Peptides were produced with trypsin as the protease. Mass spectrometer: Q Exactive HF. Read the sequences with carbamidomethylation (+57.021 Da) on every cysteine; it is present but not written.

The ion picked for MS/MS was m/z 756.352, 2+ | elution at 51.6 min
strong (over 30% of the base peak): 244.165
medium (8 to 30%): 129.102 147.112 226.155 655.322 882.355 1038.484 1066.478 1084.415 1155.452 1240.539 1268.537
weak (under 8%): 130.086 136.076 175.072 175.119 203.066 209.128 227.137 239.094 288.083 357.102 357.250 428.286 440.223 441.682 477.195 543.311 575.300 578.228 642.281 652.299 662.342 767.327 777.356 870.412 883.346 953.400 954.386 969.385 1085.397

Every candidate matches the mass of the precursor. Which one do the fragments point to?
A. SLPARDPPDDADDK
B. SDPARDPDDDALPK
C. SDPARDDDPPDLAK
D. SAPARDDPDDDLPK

Best fit: B
Matched b and y ions per candidate: 1 for A, 14 for B, 7 for C and 6 for D.

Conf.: 99%
Fragment ions: 129.10 (y(1)-H2O) | 130.09 (y(1)-NH3) | 147.11 (y(1)) | 175.07 (a(2)) | 203.07 (b(2)) | 226.16 (y(2)-H2O) | 227.14 (y(2)-NH3) | 244.17 (y(2)) | 357.25 (y(3)) | 428.29 (y(4)) | 440.22 (internal DPAR) | 543.31 (y(5)) | 578.23 (b(11)++) | 642.28 (b(6)) | 652.30 (internal PARDPD) | 655.32 (y(12)++) | 870.41 (y(8)) | 969.39 (b(9)) | 1084.42 (b(10)) | 1155.45 (b(11)) | 1240.54 (a(12)) | 1268.54 (b(12))